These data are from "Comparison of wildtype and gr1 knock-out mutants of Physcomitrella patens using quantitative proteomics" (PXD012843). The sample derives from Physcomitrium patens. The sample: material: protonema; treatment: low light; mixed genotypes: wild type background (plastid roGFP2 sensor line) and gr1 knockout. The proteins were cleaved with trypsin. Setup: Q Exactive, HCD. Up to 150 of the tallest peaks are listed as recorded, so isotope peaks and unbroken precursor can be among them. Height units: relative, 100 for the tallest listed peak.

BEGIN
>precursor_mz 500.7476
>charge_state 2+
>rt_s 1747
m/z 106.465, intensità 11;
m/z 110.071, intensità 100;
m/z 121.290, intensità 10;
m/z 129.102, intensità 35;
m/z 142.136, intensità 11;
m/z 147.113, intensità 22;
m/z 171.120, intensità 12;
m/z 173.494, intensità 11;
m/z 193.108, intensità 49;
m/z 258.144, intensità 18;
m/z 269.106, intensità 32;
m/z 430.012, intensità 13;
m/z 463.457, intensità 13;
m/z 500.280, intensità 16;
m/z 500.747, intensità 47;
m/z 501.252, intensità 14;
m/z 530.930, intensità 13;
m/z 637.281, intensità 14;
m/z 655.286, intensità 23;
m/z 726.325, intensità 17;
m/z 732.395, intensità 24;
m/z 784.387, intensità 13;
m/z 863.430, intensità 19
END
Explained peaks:
* 147.113 = y1
* 732.395 = y7
* 863.430 = y8
* 269.106 = b2
* 655.286 = b6
* 726.325 = b7
* 129.102 = y1-H2O
* 258.144 = y2-NH3
* 637.281 = b6-H2O
* 500.747 = parent^2+
* 110.071 = Imm-H
* 501.252 = parent^2+ isotope
Sequence: HMGSELAQK
Reliability: 0.99
Close rivals: none in contention
Theoretical neutral mass: 999.4808 Da | Precursor error: -0.1 ppm | Bonds covered: 5 of 8 | Measured neutral mass: 999.481 Da